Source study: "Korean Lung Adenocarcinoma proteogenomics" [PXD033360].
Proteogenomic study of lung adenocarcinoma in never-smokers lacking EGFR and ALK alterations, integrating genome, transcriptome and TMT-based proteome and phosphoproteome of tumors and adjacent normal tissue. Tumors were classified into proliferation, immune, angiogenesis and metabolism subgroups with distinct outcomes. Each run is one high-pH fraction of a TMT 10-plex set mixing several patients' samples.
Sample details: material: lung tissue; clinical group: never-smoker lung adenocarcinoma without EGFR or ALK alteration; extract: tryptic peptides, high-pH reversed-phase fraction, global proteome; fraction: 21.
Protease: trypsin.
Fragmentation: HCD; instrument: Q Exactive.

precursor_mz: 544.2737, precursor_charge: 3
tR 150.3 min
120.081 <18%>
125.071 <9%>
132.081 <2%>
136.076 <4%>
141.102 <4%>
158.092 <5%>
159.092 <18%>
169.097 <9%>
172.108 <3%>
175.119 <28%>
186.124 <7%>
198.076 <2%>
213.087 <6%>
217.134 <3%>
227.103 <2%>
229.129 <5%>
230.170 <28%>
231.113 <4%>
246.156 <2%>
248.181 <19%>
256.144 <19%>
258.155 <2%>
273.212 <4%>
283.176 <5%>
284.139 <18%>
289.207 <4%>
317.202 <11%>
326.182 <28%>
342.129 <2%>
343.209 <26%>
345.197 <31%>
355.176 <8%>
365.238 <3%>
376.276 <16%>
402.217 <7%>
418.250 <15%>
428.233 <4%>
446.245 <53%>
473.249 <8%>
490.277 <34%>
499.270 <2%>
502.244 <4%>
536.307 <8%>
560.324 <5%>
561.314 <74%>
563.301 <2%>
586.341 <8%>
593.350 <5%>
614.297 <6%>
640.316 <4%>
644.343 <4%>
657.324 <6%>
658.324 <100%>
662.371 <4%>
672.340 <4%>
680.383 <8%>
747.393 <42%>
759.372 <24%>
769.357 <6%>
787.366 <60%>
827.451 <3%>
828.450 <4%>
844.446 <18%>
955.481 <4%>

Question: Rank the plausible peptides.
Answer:
1. [+229.1629]-DTPDEPWAFPAR | 0.99

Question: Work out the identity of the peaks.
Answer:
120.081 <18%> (imm(F))
125.071 <9%> (unknown)
132.081 <2%> (unknown)
136.076 <4%> (unknown)
141.102 <4%> (internal-PA-CO)
158.092 <5%> (y1-NH3)
159.092 <18%> (imm(W))
169.097 <9%> (internal-PA)
172.108 <3%> (y3 2+)
175.119 <28%> (y1)
186.124 <7%> (unknown)
198.076 <2%> (unknown)
213.087 <6%> (internal-PD)
217.134 <3%> (unknown)
227.103 <2%> (internal-EP)
229.129 <5%> (y2-NH3)
230.170 <28%> (cleaved tag)
231.113 <4%> (unknown)
246.156 <2%> (y2)
248.181 <19%> (unknown)
256.144 <19%> (internal-PW-CO)
258.155 <2%> (unknown)
273.212 <4%> (unknown)
283.176 <5%> (unknown)
284.139 <18%> (internal-PW)
289.207 <4%> (unknown)
317.202 <11%> (a1)
326.182 <28%> (y3-NH3)
342.129 <2%> (internal-PDE)
343.209 <26%> (y3)
345.197 <31%> (b1)
355.176 <8%> (internal-PWA)
365.238 <3%> (unknown)
376.276 <16%> (unknown)
402.217 <7%> (unknown)
418.250 <15%> (a2)
428.233 <4%> (b2-H2O)
446.245 <53%> (b2)
473.249 <8%> (y4-NH3)
490.277 <34%> (y4)
499.270 <2%> (unknown)
502.244 <4%> (internal-PWAF)
536.307 <8%> (unknown)
560.324 <5%> (unknown)
561.314 <74%> (y5)
563.301 <2%> (unknown)
586.341 <8%> (unknown)
593.350 <5%> (unknown)
614.297 <6%> (unknown)
640.316 <4%> (b4-H2O)
644.343 <4%> (unknown)
657.324 <6%> (unknown)
658.324 <100%> (b4)
662.371 <4%> (unknown)
672.340 <4%> (unknown)
680.383 <8%> (unknown)
747.393 <42%> (y6)
759.372 <24%> (a5)
769.357 <6%> (b5-H2O)
787.366 <60%> (b5)
827.451 <3%> (unknown)
828.450 <4%> (unknown)
844.446 <18%> (y7)
955.481 <4%> (y8-H2O)